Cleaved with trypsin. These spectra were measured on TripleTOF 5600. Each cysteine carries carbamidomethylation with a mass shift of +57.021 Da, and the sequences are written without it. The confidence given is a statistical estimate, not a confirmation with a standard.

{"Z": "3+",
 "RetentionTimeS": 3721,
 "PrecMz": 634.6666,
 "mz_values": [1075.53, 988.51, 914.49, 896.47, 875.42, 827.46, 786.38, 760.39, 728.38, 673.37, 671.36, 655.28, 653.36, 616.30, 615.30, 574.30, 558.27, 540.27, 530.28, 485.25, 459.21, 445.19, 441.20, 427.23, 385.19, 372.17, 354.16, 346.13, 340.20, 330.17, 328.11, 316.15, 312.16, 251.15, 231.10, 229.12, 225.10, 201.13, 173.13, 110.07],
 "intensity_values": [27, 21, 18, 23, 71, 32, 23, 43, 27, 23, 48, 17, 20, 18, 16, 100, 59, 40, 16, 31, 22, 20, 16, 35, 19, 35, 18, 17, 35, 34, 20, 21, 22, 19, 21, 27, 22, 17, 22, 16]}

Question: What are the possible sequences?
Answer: LDTEVIGVSIDSVFSHLA
Estimated probability: 99%

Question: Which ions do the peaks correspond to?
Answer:
- 340.20: y(3)
- 427.23: y(4)
- 574.30: y(5)
- 673.37: y(6)
- 760.39: y(7)
- 875.42: y(8)
- 988.51: y(9)
- 1075.53: y(10)
- 229.12: b(2)
- 330.17: b(3)
- 459.21: b(4)
- 558.27: b(5)
- 671.36: b(6)
- 728.38: b(7)
- 827.46: b(8)
- 914.49: b(9)
- 312.16: b(3)-H2O
- 441.20: b(4)-H2O
- 540.27: b(5)-H2O
- 653.36: b(6)-H2O
- 896.47: b(9)-H2O
- 201.13: a(2)
- 530.28: a(5)
- 251.15: int HL
- 316.15: int SID
- 328.11: int DTE-H2O
- 346.13: int DTE
- 354.16: int FSH-H2O
- 372.17: int FSH
- 445.19: int DTEV
- 485.25: int FSHL
- 110.07: immonium H

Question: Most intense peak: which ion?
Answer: m/z: 574.30 | Ion: y(5) | Description: the last 5 residues (FSHLA), charge 1+

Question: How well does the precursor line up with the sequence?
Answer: Error -0.1 ppm vs. calculated m/z 634.6667.

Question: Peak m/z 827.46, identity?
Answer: For m/z 827.46, the assignment is b(8): the first 8 residues (LDTEVIGV), charge 1+.